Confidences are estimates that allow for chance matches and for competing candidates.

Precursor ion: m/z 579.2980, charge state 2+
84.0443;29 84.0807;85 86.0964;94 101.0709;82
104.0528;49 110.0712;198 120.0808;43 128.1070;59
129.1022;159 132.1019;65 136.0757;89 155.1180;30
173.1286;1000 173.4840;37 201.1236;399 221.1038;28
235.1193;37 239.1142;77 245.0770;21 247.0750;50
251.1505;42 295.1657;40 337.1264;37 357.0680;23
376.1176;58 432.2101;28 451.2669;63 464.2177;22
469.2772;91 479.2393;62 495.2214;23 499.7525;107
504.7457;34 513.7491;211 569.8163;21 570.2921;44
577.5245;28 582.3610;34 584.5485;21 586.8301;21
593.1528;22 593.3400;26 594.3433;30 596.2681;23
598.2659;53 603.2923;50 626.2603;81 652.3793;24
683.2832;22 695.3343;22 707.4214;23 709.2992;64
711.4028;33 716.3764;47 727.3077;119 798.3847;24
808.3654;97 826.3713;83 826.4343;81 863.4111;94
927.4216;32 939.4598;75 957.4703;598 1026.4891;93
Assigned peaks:
132.1019: y1 +L
469.2772: y4 +HTV
582.3610: y5 +I
711.4028: y6 +E
826.4343: y7 +D
957.4703: y8 +M
479.2393: y8^2
201.1236: b2 +TV
826.3713: b7
927.4216: b8 +T
464.2177: b8^2
1026.4891: b9 +V
513.7491: b9^2
451.2669: y4-H2O
939.4598: y8-H2O
808.3654: b7-H2O
504.7457: b9-H2O^2
173.1286: a2
798.3847: a7
570.2921: parent-H2O^2
221.1038: internal HT-H2O
239.1142: internal HT
245.0770: internal DE
247.0750: internal MD
251.1505: internal IH
376.1176: internal MDE
495.2214: internal DEIH
84.0443: immonium E-H2O
86.0964: immonium L/I
104.0528: immonium M
110.0712: immonium H
Proposed sequence: TVMDEIHTVL (99%)
Calculated monoisotopic mass: 1156.5798 Da
Bond coverage: 8 of 9
Source protein: Cell division cycle and apoptosis regulator protein 1 (CCAR1, Q8IX12)
Protein's organism: Homo sapiens
Precursor neutral mass: 1156.581 Da

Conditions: Organism(s): Homo sapiens. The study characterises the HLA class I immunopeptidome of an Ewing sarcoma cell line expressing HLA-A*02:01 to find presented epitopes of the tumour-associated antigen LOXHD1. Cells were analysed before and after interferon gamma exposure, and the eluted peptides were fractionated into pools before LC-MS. Conditions of this sample: run type: fraction series; strain: SK-N-MC expressing HLA-A*02:01; material: cells; health: Ewing sarcoma; treatment: interferon gamma; dose: 100 IU/mL; time: 24 h; extract: HLA class I peptides (bb7.2 immunoprecipitation); fraction: 5. These are peptides measured without any protease digest. Instrument: Orbitrap Fusion, HCD.